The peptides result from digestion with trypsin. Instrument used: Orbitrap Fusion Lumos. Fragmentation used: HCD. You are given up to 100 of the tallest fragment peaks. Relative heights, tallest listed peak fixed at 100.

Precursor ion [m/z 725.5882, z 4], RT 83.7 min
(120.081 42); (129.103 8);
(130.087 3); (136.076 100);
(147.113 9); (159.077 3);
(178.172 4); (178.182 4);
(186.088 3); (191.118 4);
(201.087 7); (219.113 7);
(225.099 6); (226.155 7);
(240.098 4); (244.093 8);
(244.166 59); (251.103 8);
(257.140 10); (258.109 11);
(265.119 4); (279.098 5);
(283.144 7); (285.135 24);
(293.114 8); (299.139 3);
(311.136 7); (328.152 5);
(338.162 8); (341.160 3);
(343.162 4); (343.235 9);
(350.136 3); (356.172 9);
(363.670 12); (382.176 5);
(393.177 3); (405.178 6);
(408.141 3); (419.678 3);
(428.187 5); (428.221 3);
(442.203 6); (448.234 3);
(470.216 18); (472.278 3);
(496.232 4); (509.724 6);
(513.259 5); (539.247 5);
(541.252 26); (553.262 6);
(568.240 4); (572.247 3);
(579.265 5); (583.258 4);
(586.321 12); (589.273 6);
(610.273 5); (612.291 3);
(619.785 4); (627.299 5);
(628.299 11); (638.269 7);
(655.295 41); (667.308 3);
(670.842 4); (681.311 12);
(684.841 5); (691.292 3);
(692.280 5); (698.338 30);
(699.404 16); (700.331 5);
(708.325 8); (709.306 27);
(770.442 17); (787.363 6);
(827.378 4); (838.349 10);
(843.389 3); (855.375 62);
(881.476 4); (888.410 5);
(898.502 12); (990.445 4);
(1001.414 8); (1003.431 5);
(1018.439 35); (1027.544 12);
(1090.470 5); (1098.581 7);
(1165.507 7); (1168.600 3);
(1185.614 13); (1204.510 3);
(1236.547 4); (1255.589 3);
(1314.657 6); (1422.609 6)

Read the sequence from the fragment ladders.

With a charge of 4+, the precursor at m/z 725.5882 amounts to 2898.324 Da as a neutral molecule.

y ions read from the C-terminal end; the starting point is water plus a proton (19.018):
y1 147.113: +128.095 = K
y2 244.166: +97.053 = P
y3 343.235: +99.069 = V
y4 472.278: +129.043 = E
y5 586.321: +114.043 = N
y6 699.404: +113.083 = L/I
y7 770.442: +71.038 = A
y8 898.502: +128.060 = Q
y9 1027.544: +129.042 = E
y10 1098.581: +71.037 = A
y11 1185.614: +87.033 = S
y12 1314.657: +129.043 = E
Step from the last y ion to MH+: 1584.67 = an unassigned stretch

From the N-terminus, the b series, with one proton (1.007) as its origin:
b2 285.135: +284.128 = a gap that could be F + H
b3 356.172: +71.037 = A
b4 470.216: +114.044 = N
b5 541.252: +71.036 = A
b6 655.295: +114.043 = N
b8 855.375: +200.080 = a gap that could be A + E
b9 1018.439: +163.064 = Y
b10 1165.507: +147.068 = F
b11 1236.547: +71.040 = A
b 1422.609: +186.062 = a gap that could be W, or A + D, or E + G

From b 1422.609, y 1314.657 and the neutral mass: 163.07 = Y

Together the steps give [gap 284.128]ANAN[gap 200.080]YFA[gap 186.062]YESAEQALNEVPK, with each open stretch written as its mass. Any L could be I.

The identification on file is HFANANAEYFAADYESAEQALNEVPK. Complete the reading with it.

HF accounts for the 284.128 gap (calc. 284.127).
AE accounts for the 200.080 gap (calc. 200.080).
AD accounts for the 186.062 gap (calc. 186.064).
Its calculated mass is 2898.310 Da, and the precursor gives 2898.324.

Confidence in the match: 99%
Fragment ions:
mz,ion
147.113,y1
244.166,y2
343.235,y3
472.278,y4
586.321,y5
699.404,y6
770.442,y7
898.502,y8
1027.544,y9
1098.581,y10
1185.614,y11
1314.657,y12
285.135,b2
356.172,b3
470.216,b4
541.252,b5
655.295,b6
328.152,b6++
363.670,b7++
855.375,b8
428.187,b8++
1018.439,b9
509.724,b9++
1165.507,b10
583.258,b10++
1236.547,b11
1422.609,b13
1001.414,b18++
129.103,y1-H2O
130.087,y1-NH3
226.155,y2-H2O
881.476,y8-NH3
338.162,b3-H2O
638.269,b6-NH3
708.325,b7-H2O
709.306,b7-NH3
838.349,b8-NH3
419.678,b8-NH3++
257.140,a2
513.259,a5
627.299,a6
827.378,a8
990.445,a9
159.077,internal-SA
186.088,internal-AN
191.118,internal-FA-CO
201.087,internal-AE
219.113,internal-FA
240.098,internal-EQ-H2O
244.093,internal-NE
251.103,internal-DY-CO
258.109,internal-EQ
265.119,internal-EY-CO
279.098,internal-DY
293.114,internal-EY
343.162,internal-NEV
350.136,internal-ADY
382.176,internal-YFA
405.178,internal-FAAD
408.141,internal-DYE
120.081,imm(F)
136.076,imm(Y)